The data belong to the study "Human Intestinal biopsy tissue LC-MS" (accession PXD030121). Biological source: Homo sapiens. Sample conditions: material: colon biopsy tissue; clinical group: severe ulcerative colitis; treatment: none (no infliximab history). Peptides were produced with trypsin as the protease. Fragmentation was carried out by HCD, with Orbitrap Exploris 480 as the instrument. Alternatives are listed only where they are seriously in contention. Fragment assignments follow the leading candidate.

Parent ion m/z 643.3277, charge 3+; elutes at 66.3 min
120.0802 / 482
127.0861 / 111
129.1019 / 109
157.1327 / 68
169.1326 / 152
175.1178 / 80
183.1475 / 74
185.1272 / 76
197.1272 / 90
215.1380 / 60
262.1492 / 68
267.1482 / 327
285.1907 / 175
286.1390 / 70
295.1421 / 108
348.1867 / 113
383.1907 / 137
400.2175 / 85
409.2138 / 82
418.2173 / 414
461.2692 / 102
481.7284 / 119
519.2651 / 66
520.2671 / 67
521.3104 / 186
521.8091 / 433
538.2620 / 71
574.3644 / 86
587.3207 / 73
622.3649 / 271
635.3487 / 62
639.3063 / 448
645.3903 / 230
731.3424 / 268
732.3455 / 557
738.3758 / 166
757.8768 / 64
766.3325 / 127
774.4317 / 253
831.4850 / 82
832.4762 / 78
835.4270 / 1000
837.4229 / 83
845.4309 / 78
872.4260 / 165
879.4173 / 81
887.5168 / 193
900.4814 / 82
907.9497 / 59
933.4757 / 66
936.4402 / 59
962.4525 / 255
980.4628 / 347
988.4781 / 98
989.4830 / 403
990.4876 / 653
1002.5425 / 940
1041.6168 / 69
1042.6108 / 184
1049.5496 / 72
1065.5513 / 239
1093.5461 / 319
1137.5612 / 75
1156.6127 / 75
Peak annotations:
y7	835.4270
imm F	120.0802
y5	639.3063
y7++	418.2173
b9	980.4628
b10	1093.5461
b9-H2O	962.4525
a10	1065.5513
y6	738.3758
y15++	872.4260
b7	766.3325
y7-H2O++	409.2138
b8	879.4173
y1	175.1178
b2	185.1272
y9	1049.5496
y4	538.2620
y2	262.1492
a2	157.1327
y13++	757.8768
y16++	907.9497
Leading candidate: LATQSNEITIPVTFESR, carrying a sodium ion in place of a proton (+21.982 Da) at an undetermined site
Probability correct: 90%
Lower-ranked matches: -
Protein's organism: Homo sapiens
Neutral mass: 1926.961 Da